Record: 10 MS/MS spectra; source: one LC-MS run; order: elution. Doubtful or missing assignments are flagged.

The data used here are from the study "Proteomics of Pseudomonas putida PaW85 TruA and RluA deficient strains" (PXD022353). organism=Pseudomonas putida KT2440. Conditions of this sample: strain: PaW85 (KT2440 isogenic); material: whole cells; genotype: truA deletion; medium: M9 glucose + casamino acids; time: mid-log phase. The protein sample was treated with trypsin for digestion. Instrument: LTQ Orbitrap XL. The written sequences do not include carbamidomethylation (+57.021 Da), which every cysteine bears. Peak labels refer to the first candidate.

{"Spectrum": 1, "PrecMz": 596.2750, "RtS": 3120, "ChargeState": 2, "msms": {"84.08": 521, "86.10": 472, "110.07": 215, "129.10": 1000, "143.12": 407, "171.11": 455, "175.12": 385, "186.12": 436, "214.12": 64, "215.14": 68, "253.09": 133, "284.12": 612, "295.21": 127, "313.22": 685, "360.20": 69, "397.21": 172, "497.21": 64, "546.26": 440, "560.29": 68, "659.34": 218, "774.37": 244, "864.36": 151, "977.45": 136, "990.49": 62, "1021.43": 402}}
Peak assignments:
- y1 +R, 175.12
- y3 +AN, 360.20
- y5 +AD, 546.26
- y6 +L, 659.34
- y7 +D, 774.37
- y9 +SC, 1021.43
- b2 +VA, 171.11
- a2, 143.12
- immonium L/I, 86.10
Candidate peptides:
1) VASCDLADANR [0.99]
Elemental formula: C46H78N16O19S

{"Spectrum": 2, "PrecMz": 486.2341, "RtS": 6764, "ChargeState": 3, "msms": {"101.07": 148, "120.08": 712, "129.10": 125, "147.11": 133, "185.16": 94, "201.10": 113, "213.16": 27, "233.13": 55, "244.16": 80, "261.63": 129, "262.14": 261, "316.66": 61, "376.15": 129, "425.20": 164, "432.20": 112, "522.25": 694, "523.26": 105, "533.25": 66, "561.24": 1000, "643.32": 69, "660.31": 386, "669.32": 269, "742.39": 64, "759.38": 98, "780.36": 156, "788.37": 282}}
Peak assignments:
- y1 +K, 147.11
- y2 +D, 262.14
- y3 +Y, 425.20
- y4 +P, 522.25
- y4^2, 261.63
- y5 +F, 669.32
- b4, 432.20
- b5 +E, 561.24
- b6 +V, 660.31
- b7 +Q, 788.37
- y1-H2O, 129.10
- y6-NH3, 780.36
- a5, 533.25
- int. PYD, 376.15
- immonium Q, 101.07
- immonium F, 120.08
Candidate peptides:
1) SRGMEVQFPYDK [0.99]
Elemental formula: C64H97N17O20S

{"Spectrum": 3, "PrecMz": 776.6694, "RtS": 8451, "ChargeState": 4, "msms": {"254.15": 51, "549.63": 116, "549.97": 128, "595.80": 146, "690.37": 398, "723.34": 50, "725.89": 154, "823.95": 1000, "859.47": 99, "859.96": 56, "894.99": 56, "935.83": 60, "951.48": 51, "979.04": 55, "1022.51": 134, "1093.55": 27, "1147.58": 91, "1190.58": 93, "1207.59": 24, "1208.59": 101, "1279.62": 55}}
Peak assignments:
- y13^2, 690.37
- y14^2 +A, 725.89
- y16^2 +PV, 823.95
- y16^3, 549.63
- y17^2 +A, 859.47
- y18^2 +A, 894.99
- y20^2 +PA, 979.04
- b11, 1147.58
- y16^3 isotope, 549.97
Candidate peptides:
1) SLVSLFAGKDEPAAAPVAPAAEKPAAERSPR [0.60]

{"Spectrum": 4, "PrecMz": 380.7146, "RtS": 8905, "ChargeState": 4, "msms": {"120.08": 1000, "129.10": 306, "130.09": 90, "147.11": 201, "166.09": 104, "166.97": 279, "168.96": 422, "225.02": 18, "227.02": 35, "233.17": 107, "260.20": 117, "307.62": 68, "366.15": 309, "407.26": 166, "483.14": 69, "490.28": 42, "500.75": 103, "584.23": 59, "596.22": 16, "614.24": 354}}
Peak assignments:
- y1 +K, 147.11
- y2 +L, 260.20
- y3 +F, 407.26
- b9^2, 500.75
- y1-H2O, 129.10
- y1-NH3, 130.09
- immonium F, 120.08
Candidate peptides:
1) KEDLKAAEDLFLK [0.90]
Elemental formula: C69H114N16O22

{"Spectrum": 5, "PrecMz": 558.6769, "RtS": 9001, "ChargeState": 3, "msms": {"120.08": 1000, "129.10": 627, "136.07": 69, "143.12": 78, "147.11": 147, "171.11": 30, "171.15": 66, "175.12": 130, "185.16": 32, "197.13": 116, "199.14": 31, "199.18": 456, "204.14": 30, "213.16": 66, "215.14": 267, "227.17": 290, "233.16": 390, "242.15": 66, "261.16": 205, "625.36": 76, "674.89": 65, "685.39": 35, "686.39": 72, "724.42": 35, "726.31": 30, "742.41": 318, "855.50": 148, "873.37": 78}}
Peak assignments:
- y1 +K, 147.11
- y11^2, 625.36
- y12^2 +V, 674.89
- y13^2 +V, 724.42
- b2 +IL, 227.17
- y1-H2O, 129.10
- a2, 199.18
- immonium Y, 136.07
Candidate peptides:
1) ILVVLTNTAKYPTLK [0.90]
Elemental formula: C79H136N18O21

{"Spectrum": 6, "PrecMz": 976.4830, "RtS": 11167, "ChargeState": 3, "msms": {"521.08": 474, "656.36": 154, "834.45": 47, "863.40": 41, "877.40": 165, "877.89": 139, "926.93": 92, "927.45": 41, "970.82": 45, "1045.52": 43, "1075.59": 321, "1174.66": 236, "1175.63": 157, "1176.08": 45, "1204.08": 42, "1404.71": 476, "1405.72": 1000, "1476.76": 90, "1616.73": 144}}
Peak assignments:
- y8, 834.45
- y10 +QL, 1075.59
- y11 +V, 1174.66
- y12^2 +H, 656.36
- b14, 1616.73
- b15^2 +H, 877.40
- b16^2 +V, 926.93
- prec-NH3^3, 970.82
Candidate peptides:
1) GMYLLEEDTREAAHHVQLMGSGTILR [0.60]

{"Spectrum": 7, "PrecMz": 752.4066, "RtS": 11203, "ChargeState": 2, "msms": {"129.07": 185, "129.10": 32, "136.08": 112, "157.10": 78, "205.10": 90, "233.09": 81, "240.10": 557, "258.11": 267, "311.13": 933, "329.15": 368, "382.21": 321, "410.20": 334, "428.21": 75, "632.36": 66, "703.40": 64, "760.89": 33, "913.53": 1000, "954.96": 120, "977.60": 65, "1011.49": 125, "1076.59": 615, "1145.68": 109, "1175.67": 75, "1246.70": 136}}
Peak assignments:
- y6, 632.36
- y7 +A, 703.40
- y9 +PL, 913.53
- y10 +Y, 1076.59
- y11 +V, 1175.67
- y12 +A, 1246.70
- b2 +EQ, 258.11
- b3 +A, 329.15
- b4 +V, 428.21
- y1-H2O, 129.10
- b2-H2O, 240.10
- b3-H2O, 311.13
- b4-H2O, 410.20
- immonium Y, 136.08
Candidate peptides:
1) EQAVYPLASLVEGK [0.90]
Elemental formula: C68H110N16O22

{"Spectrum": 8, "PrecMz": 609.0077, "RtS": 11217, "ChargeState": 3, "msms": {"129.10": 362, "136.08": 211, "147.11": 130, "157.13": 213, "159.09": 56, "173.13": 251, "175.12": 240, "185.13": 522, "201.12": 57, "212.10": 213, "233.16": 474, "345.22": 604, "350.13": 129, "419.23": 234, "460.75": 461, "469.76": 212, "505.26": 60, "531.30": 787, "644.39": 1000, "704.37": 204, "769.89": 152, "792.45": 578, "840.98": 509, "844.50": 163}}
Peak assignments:
- y1 +R, 175.12
- y4 +WVA, 531.30
- y5 +L, 644.39
- y7 +TV, 844.50
- y14^2, 792.45
- y15^2 +P, 840.98
- int. TV-CO, 173.13
- int. TV, 201.12
- int. PGG, 212.10
- immonium W, 159.09
Candidate peptides:
1) GSPGGLRDIQTVLWVAR [0.90]
Elemental formula: C81H133N25O23

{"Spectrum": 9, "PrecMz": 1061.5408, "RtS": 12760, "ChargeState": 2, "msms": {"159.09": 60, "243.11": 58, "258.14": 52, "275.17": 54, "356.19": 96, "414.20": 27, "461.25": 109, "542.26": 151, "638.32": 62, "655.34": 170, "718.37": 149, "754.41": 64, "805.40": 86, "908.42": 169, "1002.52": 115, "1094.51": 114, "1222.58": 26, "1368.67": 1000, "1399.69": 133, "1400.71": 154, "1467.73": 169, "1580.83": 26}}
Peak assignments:
- y2 +QK, 275.17
- y3 +W, 461.25
- y5 +WA, 718.37
- y10, 1368.67
- y11 +V, 1467.73
- y12 +L, 1580.83
- b4, 414.20
- b5 +Q, 542.26
- b6 +L, 655.34
- b7 +V, 754.41
- y2-NH3, 258.14
- b6-NH3, 638.32
- int. NQ, 243.11
- int. LNQ, 356.19
- immonium W, 159.09
Candidate peptides:
1) ADLNQLVPFKYDWAWQK [0.90]
Elemental formula: C102H144N24O26

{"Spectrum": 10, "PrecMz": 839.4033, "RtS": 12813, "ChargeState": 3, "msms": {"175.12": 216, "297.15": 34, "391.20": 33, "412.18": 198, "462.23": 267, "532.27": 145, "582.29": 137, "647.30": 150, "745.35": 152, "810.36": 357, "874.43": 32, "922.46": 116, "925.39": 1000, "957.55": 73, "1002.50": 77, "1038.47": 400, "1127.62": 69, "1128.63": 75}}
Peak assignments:
- y1 +R, 175.12
- y4 +EVE, 532.27
- y5 +D, 647.30
- y6 +Y, 810.36
- y7 +D, 925.39
- y8 +I, 1038.47
- b3 +LYN, 391.20
- b4 +A, 462.23
Candidate peptides:
1) LYNAVQYGIDGNGLIDYDEVER [0.90]
Elemental formula: C111H166N28O39